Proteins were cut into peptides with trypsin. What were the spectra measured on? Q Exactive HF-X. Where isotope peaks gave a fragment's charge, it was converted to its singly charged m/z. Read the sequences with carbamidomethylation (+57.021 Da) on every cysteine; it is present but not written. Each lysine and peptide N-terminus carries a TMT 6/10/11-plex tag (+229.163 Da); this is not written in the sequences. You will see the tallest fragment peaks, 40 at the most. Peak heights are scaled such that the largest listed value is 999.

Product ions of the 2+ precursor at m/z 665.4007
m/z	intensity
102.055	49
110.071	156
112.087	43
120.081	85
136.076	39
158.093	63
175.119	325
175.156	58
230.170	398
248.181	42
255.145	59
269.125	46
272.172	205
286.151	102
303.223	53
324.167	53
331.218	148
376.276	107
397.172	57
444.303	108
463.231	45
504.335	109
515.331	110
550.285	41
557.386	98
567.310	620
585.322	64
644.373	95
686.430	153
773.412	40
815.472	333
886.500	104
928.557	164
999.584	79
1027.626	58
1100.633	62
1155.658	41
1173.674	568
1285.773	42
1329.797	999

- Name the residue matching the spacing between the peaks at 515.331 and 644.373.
  Subtraction gives 129.042, which matches the residue mass of glutamate (E) (129.043).

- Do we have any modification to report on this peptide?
  No reportable modification.

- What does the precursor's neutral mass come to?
  With 1.00728 as the proton mass, (m/z − 1.00728) × 2 = 1328.787 Da.

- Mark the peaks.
  175.119,y1 +R
515.331,y4 +LVQ
644.373,y5 +E
773.412,y6 +E
886.500,y7 +L
999.584,y8 +I
331.218,b1 +T
444.303,b2 +I
557.386,b3 +L
686.430,b4 +E
815.472,b5 +E
928.557,b6 +L
1027.626,b7 +V
158.093,y1-NH3
286.151,y2-NH3
303.223,a1
1329.797,p
102.055,E immonium
112.087,R-NH3 immonium
230.170,intact tag

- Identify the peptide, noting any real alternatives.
  TILEELVQR - high

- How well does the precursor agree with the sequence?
  Calc. m/z 665.4006, error +0.1 ppm.